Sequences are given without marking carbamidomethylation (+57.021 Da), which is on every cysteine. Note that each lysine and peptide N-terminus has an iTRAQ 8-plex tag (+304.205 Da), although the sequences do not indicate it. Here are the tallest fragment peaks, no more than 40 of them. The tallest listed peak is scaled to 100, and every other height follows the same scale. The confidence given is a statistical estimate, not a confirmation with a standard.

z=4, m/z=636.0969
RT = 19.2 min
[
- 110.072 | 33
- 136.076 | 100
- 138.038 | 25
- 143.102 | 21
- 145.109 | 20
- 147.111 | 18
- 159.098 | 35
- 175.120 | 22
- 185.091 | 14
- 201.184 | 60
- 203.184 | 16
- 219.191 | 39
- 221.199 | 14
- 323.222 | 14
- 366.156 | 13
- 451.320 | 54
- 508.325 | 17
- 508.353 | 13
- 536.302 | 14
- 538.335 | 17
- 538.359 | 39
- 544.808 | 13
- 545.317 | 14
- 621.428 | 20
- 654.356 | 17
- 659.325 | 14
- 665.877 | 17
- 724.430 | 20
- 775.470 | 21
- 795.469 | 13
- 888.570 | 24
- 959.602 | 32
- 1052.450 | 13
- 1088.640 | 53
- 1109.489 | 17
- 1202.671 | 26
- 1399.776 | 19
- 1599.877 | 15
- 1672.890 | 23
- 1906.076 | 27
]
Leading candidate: RVSAGLAENQSLSEAWSK
Estimated confidence: very high
Chemical formula: C96[13C]14H181N31[15N]2O35 | Calculated monoisotopic mass: 2540.3808 Da | Error: -8.8 ppm | Cleavages seen: 10 of 17 | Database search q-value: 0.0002 | Measured neutral mass: 2540.358 Da
Ions assigned:
[
- 110.072 | 33 = ?
- 136.076 | 100 = ?
- 138.038 | 25 = ?
- 143.102 | 21 = ?
- 145.109 | 20 = ?
- 147.111 | 18 = ?
- 159.098 | 35 = ?
- 175.120 | 22 = ?
- 185.091 | 14 = ?
- 201.184 | 60 = ?
- 203.184 | 16 = ?
- 219.191 | 39 = ?
- 221.199 | 14 = ?
- 323.222 | 14 = ?
- 366.156 | 13 = ?
- 451.320 | 54 = y1+
- 508.325 | 17 = ?
- 508.353 | 13 = ?
- 536.302 | 14 = b8-NH3++
- 538.335 | 17 = ?
- 538.359 | 39 = y2+
- 544.808 | 13 = ?
- 545.317 | 14 = ?
- 621.428 | 20 = ?
- 654.356 | 17 = ?
- 659.325 | 14 = ?
- 665.877 | 17 = b10++
- 724.430 | 20 = y3+
- 775.470 | 21 = b5+
- 795.469 | 13 = y4+
- 888.570 | 24 = b6+
- 959.602 | 32 = b7+
- 1052.450 | 13 = ?
- 1088.640 | 53 = b8+
- 1109.489 | 17 = ?
- 1202.671 | 26 = b9+
- 1399.776 | 19 = b11-H2O+
- 1599.877 | 15 = b13-H2O+
- 1672.890 | 23 = ?
- 1906.076 | 27 = ?
]

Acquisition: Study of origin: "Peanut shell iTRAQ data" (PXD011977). This sample is of Arachis hypogaea origin. Conditions of this sample: run type: fraction series; material: shell; extract: high-pH reversed-phase peptide fraction; itraq channels: mixed treatment conditions. The sample was digested using trypsin. The mass spectrometer used for acquisition was TripleTOF 5600.